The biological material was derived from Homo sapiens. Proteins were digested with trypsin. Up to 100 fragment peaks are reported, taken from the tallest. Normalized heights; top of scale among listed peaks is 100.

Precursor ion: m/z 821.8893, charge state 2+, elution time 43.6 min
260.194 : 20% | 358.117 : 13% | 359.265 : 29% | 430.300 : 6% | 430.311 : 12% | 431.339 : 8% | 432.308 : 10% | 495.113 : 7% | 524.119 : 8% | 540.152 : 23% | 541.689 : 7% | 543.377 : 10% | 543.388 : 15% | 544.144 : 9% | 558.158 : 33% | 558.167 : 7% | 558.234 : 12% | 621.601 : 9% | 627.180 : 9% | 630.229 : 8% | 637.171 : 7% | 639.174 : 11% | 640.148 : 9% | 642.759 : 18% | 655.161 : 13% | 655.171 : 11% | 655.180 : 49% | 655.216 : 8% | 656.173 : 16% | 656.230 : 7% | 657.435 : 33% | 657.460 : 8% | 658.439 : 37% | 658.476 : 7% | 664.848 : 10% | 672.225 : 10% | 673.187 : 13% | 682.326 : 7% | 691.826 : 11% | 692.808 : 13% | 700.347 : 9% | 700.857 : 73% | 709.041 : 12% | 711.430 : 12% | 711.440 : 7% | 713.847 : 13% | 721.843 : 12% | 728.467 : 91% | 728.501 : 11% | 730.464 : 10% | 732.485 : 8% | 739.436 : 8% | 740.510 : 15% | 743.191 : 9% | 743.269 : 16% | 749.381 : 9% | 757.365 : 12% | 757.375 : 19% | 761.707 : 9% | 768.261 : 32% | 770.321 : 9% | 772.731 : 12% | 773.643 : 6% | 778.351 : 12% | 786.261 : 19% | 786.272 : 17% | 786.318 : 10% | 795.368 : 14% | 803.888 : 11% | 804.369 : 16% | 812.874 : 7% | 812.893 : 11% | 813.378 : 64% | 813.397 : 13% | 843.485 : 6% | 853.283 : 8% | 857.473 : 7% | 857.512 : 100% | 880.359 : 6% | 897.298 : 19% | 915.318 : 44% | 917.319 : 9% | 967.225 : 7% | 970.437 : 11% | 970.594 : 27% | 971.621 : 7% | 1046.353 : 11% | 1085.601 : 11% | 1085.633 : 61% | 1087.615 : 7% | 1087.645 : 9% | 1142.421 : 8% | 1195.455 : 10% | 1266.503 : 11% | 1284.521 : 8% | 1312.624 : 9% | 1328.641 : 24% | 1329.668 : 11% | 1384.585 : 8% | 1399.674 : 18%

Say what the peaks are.
857.512 = y8 | 728.467 = y7 | 813.378 = parent-NH3²⁺ | 1085.633 = y10 | 655.180 = b5-H2O | 915.318 = b7 | 657.435 = y6 | 558.158 = b4 | 768.261 = b6-H2O | 359.265 = y3 | 970.594 = y9 | 1328.641 = y11 | 540.152 = b4-H2O | 260.194 = y2 | 897.298 = b7-H2O | 1399.674 = y12 | 786.272 = b6 | 543.388 = y5 | 673.187 = b5 | 813.397 = parent-H2O²⁺ 13C | 757.365 = y13²⁺ | 691.826 = y12-NH3²⁺ | 1266.503 = b11-H2O | 812.893 = parent-H2O²⁺ | 1195.455 = b10-H2O | 544.144 = NAY(+79.97)D internal | 700.347 = y12²⁺ | 1284.521 = b11 | 711.440 = y7-NH3 | 430.300 = y4

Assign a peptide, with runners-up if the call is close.
ENAY(+79.97)DLEANLAVLK
Conf.: 99%

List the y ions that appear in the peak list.
y2, y3, y4, y5, y6, y7, y8, y9, y10, y11, y12 and y13.

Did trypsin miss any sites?
It has none.

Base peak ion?
m/z 857.512 is due to y8, that is, the last 8 residues (EANLAVLK), charge 1+.